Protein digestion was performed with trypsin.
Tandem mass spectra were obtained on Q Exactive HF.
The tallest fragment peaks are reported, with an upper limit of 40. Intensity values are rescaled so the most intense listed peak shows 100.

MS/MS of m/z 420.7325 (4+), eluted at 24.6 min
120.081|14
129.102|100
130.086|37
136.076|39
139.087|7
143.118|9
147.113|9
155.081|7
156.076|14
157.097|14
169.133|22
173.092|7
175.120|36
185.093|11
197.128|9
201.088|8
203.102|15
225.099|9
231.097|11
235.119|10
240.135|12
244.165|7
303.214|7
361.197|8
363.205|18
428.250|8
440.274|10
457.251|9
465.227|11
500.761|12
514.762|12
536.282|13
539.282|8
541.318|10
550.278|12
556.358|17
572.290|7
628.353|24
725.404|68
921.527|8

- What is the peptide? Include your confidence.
  TTEAVKEPVPSTHKR, 99%

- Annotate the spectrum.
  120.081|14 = n/a
129.102|100 = n/a
130.086|37 = n/a
136.076|39 = n/a
139.087|7 = n/a
143.118|9 = n/a
147.113|9 = n/a
155.081|7 = n/a
156.076|14 = n/a
157.097|14 = n/a
169.133|22 = n/a
173.092|7 = n/a
175.120|36 = y1
185.093|11 = b2-H2O
197.128|9 = n/a
201.088|8 = n/a
203.102|15 = b2
225.099|9 = n/a
231.097|11 = n/a
235.119|10 = n/a
240.135|12 = n/a
244.165|7 = n/a
303.214|7 = y2
361.197|8 = n/a
363.205|18 = y6^2
428.250|8 = int. EAVK
440.274|10 = y3
457.251|9 = n/a
465.227|11 = n/a
500.761|12 = n/a
514.762|12 = n/a
536.282|13 = n/a
539.282|8 = n/a
541.318|10 = y4
550.278|12 = n/a
556.358|17 = n/a
572.290|7 = n/a
628.353|24 = y5
725.404|68 = y6
921.527|8 = y8

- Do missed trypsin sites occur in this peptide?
  2 left uncut: after K6 and K14.